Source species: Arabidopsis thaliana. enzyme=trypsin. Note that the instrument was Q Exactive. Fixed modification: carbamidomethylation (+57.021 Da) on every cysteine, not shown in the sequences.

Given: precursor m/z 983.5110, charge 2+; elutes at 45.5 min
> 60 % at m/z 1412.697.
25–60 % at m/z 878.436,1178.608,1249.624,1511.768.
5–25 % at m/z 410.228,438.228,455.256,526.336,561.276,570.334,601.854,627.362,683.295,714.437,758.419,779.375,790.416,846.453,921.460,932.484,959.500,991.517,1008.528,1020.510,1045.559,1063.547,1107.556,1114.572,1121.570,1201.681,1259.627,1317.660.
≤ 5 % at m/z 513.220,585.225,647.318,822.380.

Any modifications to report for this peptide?
No reportable modification.

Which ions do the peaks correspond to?
y4	570.334
y5	627.362
y6	790.416
y7	921.460
y8	1020.510
y9	1107.556
y10	1178.608
y11	1249.624
y12	1412.697
y13	1511.768
b5	455.256
b11	1045.559
b5-17	438.228

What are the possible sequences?
LGVGQVYAASVMYGYFLK, probability 0.99